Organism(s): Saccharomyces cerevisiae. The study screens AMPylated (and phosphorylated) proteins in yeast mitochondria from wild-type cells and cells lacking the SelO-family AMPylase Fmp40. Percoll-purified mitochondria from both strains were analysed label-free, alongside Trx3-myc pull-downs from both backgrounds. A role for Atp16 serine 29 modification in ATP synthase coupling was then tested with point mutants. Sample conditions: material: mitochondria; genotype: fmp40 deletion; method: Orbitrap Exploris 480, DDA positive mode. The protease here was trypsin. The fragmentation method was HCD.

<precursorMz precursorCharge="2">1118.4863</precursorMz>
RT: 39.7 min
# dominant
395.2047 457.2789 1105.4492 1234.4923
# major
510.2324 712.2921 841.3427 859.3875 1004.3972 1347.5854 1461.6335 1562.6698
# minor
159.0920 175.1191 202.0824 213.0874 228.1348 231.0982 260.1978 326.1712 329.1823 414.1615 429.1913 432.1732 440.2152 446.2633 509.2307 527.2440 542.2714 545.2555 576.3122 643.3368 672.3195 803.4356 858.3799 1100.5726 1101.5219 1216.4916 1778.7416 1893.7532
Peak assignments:
175.1191,y1
395.2047,y3
510.2324,y4
712.2921,y6
841.3427,y7
1004.3972,y8
1105.4492,y9
1234.4923,y10
1347.5854,y11
1461.6335,y12
1562.6698,y13
1778.7416,y15
231.0982,b2
545.2555,b5
1216.4916,y10-H2O
213.0874,b2-H2O
326.1712,b3-H2O
440.2152,b4-H2O
527.2440,b5-H2O
202.0824,internal NS
228.1348,internal IN
329.1823,internal TIN
432.1732,internal NSET
Best hit: ETINSETNIETYESDDGYR, almost certain
Modified residues: none
Chemical formula: C92H138N24O41
Calculated monoisotopic mass: 2234.9451 Da
Precursor error: +5.8 ppm
Bonds covered: 14 of 18
Precursor neutral mass: 2234.958 Da
Order not shown by the fragments: E1-T2, I3-N4, S14-D15, G17-Y18